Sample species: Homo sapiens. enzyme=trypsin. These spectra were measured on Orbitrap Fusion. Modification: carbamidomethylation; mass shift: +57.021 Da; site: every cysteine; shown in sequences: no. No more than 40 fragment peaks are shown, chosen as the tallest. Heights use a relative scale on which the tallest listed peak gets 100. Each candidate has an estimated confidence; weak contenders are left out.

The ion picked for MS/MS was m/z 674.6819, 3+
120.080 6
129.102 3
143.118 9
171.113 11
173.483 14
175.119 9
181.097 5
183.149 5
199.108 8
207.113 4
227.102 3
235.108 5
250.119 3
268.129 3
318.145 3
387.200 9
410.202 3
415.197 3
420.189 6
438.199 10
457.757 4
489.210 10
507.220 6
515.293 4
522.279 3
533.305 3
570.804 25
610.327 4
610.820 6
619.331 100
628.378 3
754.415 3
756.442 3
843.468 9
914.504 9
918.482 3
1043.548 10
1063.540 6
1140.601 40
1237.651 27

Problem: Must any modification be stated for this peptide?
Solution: Yes, modified as follows: cyclisation to pyroglutamate on the N-terminus.

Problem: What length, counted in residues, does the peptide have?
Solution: Residues: 19.

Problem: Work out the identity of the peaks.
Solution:
175.119  y1
387.200  y3
515.293  y4
628.378  y5
756.442  y6
843.468  y7
914.504  y8
457.757  y8^2
1043.548  y9
522.279  y9^2
1140.601  y10
570.804  y10^2
1237.651  y11
619.331  y11^2
438.199  b5
610.327  y11-H2O^2
610.820  y11-NH3^2
918.482  y17-H2O^2
420.189  b5-H2O
507.220  b6-H2O
410.202  a5
171.113  internal PT-CO
181.097  internal PT-H2O
199.108  internal PT
207.113  internal SF-CO
227.102  internal PE
235.108  internal SF
120.080  imm. F

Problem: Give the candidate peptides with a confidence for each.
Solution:
- (pyro)-QGAPTSFLPPEASQLKPDR	firm

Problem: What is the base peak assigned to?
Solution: The annotation at m/z 619.331 is y11^2, which stands for the last 11 residues (PPEASQLKPDR), charge 2+.

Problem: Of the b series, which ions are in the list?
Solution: b5.

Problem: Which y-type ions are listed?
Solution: y1, y3, y4, y5, y6, y7, y8, y9, y10 and y11.

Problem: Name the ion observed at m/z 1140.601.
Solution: The signal at m/z 1140.601 corresponds to y10, namely the last 10 residues (PEASQLKPDR), charge 1+.